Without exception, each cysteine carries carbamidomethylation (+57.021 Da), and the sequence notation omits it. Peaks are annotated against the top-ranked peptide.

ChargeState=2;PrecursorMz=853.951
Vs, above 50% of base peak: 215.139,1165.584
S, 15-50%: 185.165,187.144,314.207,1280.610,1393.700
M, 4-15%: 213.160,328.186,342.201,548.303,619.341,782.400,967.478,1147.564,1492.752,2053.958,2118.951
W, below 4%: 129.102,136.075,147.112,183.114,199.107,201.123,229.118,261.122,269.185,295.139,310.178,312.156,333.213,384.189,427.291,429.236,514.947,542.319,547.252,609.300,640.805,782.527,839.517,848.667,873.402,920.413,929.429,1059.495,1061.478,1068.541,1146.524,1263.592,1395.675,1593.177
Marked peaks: y1 +K (147.112), y3 +SV (333.213), y5 +SQ (548.303), y6 +A (619.341), y7 +Y (782.400), y9 +NA (967.478), y10 +T (1068.541), y11 +P (1165.584), y12 +D (1280.610), y12++ (640.805), y13 +L (1393.700), y14 +V (1492.752), b2 +TL (215.139), b3 +V (314.207), b4 +L (427.291), b5 +D (542.319), y1-H2O (129.102), y11-H2O (1147.564), y12-NH3 (1263.592), a2 (187.144), LV-CO internal (185.165), PT internal (199.107), LD-CO internal (201.123), LV internal (213.160), LD internal (229.118), VLD internal (328.186), PTNA internal (384.189), PTNAY internal (547.252), imm(Y) (136.075)
Sequences that fit: {"TLVLDPTNAYASQSVK": 0.99}
Formula: C75H123N19O26
Monoisotopic mass: 1705.8887 Da
Explained intensity: 85%
Bond coverage: 11 of 15
Residues the ladder does not order: T1-L2, N8-A9, S12-Q13, S14-V15

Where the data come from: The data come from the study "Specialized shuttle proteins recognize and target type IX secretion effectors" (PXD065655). Sample organism: Flavobacterium johnsoniae. Conditions of this sample: strain: CJ1827 (streptomycin-resistant derivative of ATCC 17061); material: cell lysate; medium: Casitone Yeast Extract (CYE); extract: anti-GFP co-immunoprecipitation after DSSO cross-linking. The proteins were cleaved with trypsin. Measurements were performed with Q Exactive Plus as the instrument. The peak lists were processed by MaxQuant, which moves fragments of known charge to their 1+ m/z.